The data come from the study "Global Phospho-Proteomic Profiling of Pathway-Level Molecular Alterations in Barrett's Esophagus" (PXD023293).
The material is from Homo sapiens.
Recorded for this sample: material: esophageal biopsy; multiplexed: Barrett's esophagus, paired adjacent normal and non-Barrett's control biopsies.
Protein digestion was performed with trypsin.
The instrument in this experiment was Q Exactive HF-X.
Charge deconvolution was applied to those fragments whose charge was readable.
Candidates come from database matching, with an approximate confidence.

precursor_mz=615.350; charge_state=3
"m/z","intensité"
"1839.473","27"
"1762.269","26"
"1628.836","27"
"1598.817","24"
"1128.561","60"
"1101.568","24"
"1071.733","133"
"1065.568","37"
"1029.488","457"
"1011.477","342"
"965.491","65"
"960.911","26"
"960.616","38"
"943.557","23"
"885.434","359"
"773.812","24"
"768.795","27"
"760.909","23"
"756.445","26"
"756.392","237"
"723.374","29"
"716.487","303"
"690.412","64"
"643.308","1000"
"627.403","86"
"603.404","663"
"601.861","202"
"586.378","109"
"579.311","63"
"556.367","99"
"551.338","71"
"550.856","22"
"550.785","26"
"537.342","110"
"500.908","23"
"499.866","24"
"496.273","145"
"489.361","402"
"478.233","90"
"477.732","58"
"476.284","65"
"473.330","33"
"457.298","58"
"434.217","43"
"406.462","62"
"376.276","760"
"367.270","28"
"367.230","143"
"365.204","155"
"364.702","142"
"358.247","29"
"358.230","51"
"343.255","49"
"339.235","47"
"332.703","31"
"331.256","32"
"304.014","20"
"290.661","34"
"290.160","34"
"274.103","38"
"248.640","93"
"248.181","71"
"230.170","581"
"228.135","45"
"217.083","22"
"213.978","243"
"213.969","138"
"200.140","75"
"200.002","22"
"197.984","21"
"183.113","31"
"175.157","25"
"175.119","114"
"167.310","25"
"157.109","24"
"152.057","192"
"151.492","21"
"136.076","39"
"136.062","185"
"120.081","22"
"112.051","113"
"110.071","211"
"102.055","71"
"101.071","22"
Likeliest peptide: (+229.16)-HEM(+15.99)IESGVINLK(+229.16) (secure, 99%)
Modifications: a TMT 6/10/11-plex tag on the N-terminus, oxidation on M3 and a TMT 6/10/11-plex tag on K12; Chemical formula: C75[13C]8H140N18[15N]2O24S; Calculated monoisotopic mass: 1843.0279 Da; Matched intensity: 65%; Backbone bonds with an ion: 10 of 11; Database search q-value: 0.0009; Protein match: ATP synthase F(1) complex subunit beta, mitochondrial (ATP5F1B, P06576); Observed mass: 1843.028 Da
Ion assignments:
m/z 643.308: b3
m/z 376.276: y1
m/z 603.404: y3
m/z 230.170: whole tag
m/z 1029.488: b7
m/z 489.361: y2
m/z 885.434: b5
m/z 1011.477: b7-18
m/z 716.487: y4
m/z 756.392: b4
m/z 110.071: imm. H
m/z 496.273: b2
m/z 367.230: b1
m/z 586.378: y3-17
m/z 248.640: b2^2+
m/z 200.140: int IN-28
m/z 102.055: imm. E
m/z 965.491: b7-64
m/z 579.311: b3-64
m/z 1128.561: b8
m/z 477.732: b6-18^2+
m/z 339.235: a1
m/z 228.135: int IN
m/z 434.217: b5-18^2+
m/z 274.103: int ESG
m/z 217.083: int ES